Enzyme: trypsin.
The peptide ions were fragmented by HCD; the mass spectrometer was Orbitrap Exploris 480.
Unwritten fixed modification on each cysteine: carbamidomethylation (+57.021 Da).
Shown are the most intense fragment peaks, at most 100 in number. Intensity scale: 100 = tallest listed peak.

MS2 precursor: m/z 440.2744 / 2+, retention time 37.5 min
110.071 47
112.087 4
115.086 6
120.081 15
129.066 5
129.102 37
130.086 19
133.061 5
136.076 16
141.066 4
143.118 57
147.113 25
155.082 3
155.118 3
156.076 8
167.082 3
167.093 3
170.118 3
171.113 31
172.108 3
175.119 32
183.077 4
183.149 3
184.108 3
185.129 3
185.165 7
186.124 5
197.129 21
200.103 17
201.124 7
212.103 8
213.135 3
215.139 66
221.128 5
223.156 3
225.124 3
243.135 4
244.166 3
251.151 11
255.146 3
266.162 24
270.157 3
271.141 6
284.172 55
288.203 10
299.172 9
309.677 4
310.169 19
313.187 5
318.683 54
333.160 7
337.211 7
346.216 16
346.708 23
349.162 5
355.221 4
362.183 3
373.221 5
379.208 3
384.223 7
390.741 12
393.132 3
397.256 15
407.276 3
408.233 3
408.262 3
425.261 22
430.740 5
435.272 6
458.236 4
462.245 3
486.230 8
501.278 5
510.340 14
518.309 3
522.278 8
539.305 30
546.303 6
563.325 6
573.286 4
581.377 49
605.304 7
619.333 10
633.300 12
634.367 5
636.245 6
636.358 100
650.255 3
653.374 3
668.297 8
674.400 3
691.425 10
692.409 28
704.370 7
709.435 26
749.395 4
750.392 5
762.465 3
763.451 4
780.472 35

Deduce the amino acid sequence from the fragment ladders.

With m/z 440.2744 and charge 2+, the precursor has a neutral mass of 878.534 Da.

y ladder, read from the C-terminal end, beginning with water plus a proton (19.018):
y1 147.113: +128.095 = K
y2 284.172: +137.059 = H
y3 397.256: +113.084 = L/I
y4 510.340: +113.084 = L/I
y5 581.377: +71.037 = A
y6 709.435: +128.058 = Q
y7 780.472: +71.037 = A
Step from the last y ion to MH+: 99.07 = V

b series (read from the N-terminus; start 1.007, a proton):
b2 171.113: +170.106 = a gap consistent with A + V, or G + L/I
b3 299.172: +128.059 = Q

The match is VAQALIHK (calculated mass 878.534 Da). These steps cannot tell L from I.

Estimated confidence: 0.99
Assigned peaks:
| m/z | ion |
|---|---|
| 147.113 | y1 +K |
| 284.172 | y2 +H |
| 397.256 | y3 +I |
| 510.340 | y4 +L |
| 581.377 | y5 +A |
| 709.435 | y6 +Q |
| 355.221 | y6++ |
| 780.472 | y7 +A |
| 390.741 | y7++ |
| 171.113 | b2 +VA |
| 299.172 | b3 +Q |
| 129.102 | y1-H2O |
| 130.086 | y1-NH3 |
| 266.162 | y2-H2O |
| 692.409 | y6-NH3 |
| 346.708 | y6-NH3++ |
| 763.451 | y7-NH3 |
| 143.118 | a2 |
| 271.141 | int AQA |
| 313.187 | int QAL |
| 384.223 | int AQAL |
| 435.272 | int ALIH |
| 110.071 | Imm-H |